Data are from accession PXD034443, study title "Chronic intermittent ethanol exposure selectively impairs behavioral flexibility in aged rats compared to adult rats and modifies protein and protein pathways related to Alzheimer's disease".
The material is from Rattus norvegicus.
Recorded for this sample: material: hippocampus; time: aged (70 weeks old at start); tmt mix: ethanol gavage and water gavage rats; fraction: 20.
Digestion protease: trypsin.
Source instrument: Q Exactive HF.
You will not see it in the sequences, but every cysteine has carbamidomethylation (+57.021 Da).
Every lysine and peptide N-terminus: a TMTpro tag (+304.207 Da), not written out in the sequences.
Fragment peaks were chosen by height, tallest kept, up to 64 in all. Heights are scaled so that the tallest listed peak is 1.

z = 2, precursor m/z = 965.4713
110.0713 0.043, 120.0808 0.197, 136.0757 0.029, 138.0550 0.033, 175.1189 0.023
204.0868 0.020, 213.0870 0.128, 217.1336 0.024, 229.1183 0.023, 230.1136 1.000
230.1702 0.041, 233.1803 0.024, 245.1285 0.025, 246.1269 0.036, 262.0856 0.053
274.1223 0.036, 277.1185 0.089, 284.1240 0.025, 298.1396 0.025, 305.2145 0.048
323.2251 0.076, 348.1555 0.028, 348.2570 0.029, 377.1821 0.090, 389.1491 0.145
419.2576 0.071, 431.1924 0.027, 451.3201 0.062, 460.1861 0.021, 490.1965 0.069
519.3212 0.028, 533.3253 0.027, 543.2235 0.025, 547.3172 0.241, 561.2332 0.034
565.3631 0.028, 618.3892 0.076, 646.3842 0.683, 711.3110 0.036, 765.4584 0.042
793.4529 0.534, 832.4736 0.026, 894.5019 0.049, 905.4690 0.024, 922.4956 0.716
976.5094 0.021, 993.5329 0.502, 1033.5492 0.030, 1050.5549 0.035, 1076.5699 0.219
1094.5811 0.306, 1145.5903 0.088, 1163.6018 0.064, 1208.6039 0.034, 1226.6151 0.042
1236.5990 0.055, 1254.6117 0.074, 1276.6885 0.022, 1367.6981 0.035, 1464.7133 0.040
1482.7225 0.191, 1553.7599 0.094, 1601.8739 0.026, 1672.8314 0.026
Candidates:
- NQVFEATCLDAFPN, probability 0.99
Modified residues: only the fixed ones; Intensity explained: 87%; Observed mass: 1928.928 Da; Residues the ladder does not order: P13-N14
Peak assignments: 120.0808 is immonium F, 213.0870 is y2-NH3, 217.1336 is int(FP-CO), 229.1183 is int(LD), 230.1136 is y2, 245.1285 is int(FP), 246.1269 is int(CL-CO), 262.0856 is int(TC), 274.1223 is int(CL), 277.1185 is int(FE), 305.2145 is whole tag, 348.1555 is int(FEA), 377.1821 is y3, 389.1491 is int(CLD), 419.2576 is b1, 431.1924 is y4-NH3, 460.1861 is int(CLDA), 490.1965 is int(TCLD), 519.3212 is a2, 547.3172 is b2, 618.3892 is a3, 646.3842 is b3, 765.4584 is a4, 793.4529 is b4, 894.5019 is a5, 905.4690 is b5-NH3, 922.4956 is b5, 976.5094 is b6-NH3, 993.5329 is b6, 1076.5699 is b7-H2O, 1094.5811 is b7, 1226.6151 is a8, 1236.5990 is b8-H2O, 1254.6117 is b8, 1367.6981 is b9, 1464.7133 is b10-H2O, 1482.7225 is b10, 1553.7599 is b11